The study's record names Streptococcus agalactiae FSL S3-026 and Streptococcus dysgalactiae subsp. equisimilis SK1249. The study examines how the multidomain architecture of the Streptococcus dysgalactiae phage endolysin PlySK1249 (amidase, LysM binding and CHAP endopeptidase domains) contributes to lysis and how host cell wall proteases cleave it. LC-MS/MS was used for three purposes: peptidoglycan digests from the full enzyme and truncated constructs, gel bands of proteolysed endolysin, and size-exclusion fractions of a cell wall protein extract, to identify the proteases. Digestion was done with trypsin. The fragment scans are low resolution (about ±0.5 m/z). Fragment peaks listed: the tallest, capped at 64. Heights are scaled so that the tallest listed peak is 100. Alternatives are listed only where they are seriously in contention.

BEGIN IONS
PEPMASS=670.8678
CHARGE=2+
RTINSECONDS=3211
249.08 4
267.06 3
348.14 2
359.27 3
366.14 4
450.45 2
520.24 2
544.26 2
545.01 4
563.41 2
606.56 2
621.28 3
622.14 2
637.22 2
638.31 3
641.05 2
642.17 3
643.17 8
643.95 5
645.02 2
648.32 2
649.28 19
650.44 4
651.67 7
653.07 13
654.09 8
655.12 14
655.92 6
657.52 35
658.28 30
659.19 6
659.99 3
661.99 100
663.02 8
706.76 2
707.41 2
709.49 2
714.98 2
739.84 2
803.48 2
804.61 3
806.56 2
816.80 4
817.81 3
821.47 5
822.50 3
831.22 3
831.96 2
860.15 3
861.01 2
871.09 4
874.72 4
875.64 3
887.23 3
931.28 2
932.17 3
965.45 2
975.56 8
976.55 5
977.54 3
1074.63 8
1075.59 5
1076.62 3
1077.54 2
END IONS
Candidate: EHVGDTLMVIVK (prob. 90%)
Modified residues: none; Elemental formula: C59H101N15O18S; Precursor mass error: +3.0 ppm; Bonds covered: 4 of 11; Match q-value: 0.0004; Stretches of unproven order: E1-H2, G4-D5, T6-V9, I10-K12
Ion assignments: b2-H2O (249.08), b2 (267.06), b3-H2O (348.14), y3 (359.27), b3 (366.14), b5-H2O (520.24), b6-H2O (621.28), precursor-H2O²⁺ (661.99), y7 (803.48), y9 (975.56), y9 iso1 (976.55), y10 (1074.63), y10 iso1 (1075.59)